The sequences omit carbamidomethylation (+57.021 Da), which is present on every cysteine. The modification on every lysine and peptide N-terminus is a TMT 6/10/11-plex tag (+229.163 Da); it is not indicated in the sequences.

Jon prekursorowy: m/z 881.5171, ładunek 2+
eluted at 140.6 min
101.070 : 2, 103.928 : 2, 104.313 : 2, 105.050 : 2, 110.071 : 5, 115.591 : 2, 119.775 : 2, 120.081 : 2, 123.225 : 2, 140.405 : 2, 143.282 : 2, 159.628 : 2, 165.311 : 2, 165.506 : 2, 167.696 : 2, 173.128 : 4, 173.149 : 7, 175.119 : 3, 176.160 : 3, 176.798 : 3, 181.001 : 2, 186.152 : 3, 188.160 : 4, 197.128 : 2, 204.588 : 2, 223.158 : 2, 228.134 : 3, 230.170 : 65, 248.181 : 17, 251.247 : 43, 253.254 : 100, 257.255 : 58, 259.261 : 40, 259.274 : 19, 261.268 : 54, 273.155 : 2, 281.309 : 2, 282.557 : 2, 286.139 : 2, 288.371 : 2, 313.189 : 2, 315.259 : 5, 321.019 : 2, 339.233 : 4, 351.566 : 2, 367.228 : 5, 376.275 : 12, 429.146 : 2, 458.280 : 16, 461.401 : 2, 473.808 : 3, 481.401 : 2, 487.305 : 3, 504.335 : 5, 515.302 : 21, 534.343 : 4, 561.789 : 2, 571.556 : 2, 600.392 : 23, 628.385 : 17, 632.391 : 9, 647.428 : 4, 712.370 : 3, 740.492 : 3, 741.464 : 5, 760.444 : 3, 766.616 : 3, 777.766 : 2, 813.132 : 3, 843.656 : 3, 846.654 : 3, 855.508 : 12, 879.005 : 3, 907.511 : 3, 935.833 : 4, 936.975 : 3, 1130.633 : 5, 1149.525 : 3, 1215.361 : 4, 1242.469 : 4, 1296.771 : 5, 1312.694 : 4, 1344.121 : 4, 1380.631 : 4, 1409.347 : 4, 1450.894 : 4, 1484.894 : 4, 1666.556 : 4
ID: LDGIINFQQQK
Probability correct: 0.99
Modified residues: only the fixed ones
Chemical formula: C74[13C]8H134N18[15N]2O22
Error: +0.3 ppm
Intensity explained: 29%
Bond coverage: 9 of 10
Protein match: 26S proteasome regulatory subunit N5 (MGAL_10B047561, A0A8B6H6R5)
Protein positions: 334-344
Taxon: Mytilus galloprovincialis
Neutral mass: 1761.020 Da
Assignments:
101.070: immonium Q
120.081: immonium F
230.170: tag ion
315.259: a1
376.275: y1
458.280: b2
487.305: a3
504.335: y2
515.302: b3
600.392: a4
628.385: b4
632.391: y3
741.464: b5
760.444: y4
855.508: b6
907.511: y5
1130.633: b8

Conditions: Organism of origin: Mytilus galloprovincialis. Sample conditions: material: oocytes; multiplexed conditions: seawater control, DMSO 1.5 M, ethylene glycol 1.5 M, each cryoprotectant with flash freezing or monitored slow freezing; fraction: 7. Proteins were cut into peptides with trypsin. For these measurements the instrument was LTQ Orbitrap Elite.